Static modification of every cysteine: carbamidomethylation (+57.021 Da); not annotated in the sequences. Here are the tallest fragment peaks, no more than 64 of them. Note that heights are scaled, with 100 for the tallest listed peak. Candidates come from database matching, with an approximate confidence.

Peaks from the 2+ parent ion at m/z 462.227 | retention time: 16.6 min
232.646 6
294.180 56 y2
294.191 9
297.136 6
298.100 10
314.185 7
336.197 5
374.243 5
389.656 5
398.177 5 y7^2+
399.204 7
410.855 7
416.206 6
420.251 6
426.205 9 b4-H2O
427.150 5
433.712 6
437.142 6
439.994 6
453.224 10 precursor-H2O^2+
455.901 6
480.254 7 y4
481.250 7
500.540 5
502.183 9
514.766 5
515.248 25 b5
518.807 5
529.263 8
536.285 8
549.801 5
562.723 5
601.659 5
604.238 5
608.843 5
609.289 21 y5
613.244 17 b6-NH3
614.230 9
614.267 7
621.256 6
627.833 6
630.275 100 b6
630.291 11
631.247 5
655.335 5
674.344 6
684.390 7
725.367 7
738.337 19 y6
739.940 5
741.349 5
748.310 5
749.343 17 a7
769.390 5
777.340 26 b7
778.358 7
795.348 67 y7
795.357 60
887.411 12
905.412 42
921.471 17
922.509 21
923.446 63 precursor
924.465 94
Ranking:
1) KGEEADFK 0.99
Mods: none
Monoisotopic mass: 922.4396 Da
Explained intensity: 46%
Bond coverage: 7 of 7
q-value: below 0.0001
Measured neutral mass: 922.439 Da

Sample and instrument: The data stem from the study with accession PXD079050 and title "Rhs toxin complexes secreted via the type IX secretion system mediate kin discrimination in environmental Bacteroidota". Origin (species): Chryseobacterium nematophagum. Experimental condition: material: culture supernatant (secreted proteins); time: overnight culture; extract: TCA precipitation. The digest was prepared with trypsin. The instrument was timsTOF HT.